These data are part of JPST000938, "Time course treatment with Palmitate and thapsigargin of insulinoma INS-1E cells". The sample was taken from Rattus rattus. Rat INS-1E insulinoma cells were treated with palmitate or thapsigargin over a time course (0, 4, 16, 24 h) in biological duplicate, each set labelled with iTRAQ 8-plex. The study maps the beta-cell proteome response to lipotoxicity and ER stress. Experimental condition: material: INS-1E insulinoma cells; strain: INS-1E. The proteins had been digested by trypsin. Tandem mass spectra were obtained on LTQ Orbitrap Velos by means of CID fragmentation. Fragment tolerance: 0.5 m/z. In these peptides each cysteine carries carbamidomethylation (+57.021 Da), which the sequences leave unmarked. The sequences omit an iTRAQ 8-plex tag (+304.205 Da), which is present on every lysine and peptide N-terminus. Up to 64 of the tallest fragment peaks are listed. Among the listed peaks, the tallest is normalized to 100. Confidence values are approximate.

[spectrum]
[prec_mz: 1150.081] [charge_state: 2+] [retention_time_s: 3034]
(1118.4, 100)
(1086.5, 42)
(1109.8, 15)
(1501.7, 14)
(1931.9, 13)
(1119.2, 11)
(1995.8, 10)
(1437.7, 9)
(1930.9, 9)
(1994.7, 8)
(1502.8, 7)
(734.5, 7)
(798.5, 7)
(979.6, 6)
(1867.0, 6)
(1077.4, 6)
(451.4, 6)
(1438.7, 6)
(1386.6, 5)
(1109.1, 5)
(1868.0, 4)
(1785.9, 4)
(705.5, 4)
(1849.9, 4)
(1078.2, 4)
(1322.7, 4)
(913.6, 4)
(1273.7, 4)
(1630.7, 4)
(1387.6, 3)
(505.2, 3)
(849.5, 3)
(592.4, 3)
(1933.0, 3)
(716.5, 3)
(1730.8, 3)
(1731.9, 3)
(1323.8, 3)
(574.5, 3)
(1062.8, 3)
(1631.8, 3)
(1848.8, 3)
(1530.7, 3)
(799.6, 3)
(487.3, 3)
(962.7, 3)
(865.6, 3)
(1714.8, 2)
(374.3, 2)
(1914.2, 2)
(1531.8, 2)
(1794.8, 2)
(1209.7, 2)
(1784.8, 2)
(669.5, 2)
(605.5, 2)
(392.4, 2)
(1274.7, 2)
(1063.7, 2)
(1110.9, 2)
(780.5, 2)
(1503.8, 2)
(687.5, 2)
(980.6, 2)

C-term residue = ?
Lysine, K.

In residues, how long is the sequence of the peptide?
14 residues long.

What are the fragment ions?
392.4 [b1], 451.4 [y1], 487.3 [b2-H2O], 574.5 [b3-H2O], 592.4 [b3], 669.5 [y3], 687.5 [b4-H2O], 705.5 [b4], 780.5 [y4-H2O], 798.5 [y4], 799.6 [y4 M+1], 865.6 [b5], 913.6 [y5], 979.6 [b6], 980.6 [b6 M+1], 1273.7 [b8], 1274.7 [b8 M+1], 1386.6 [b9], 1387.6 [b9 M+1], 1501.7 [b10], 1502.8 [b10 M+1], 1630.7 [b11], 1631.8 [b11 M+1], 1794.8 [y12], 1848.8 [b13]

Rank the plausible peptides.
SLSLCNM[Oxidation]FLDEM[Oxidation]AK (99%)

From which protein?
Nck-associated protein 1 (Nckap1, P55161, Rattus norvegicus), residues 595 to 608.

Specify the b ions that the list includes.
b1, b3, b4, b5, b6, b8, b9, b10, b11 and b13.

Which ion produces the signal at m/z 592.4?
The peak at m/z 592.4 is assigned to b3, which represents the first 3 residues (SLS), charge 1+.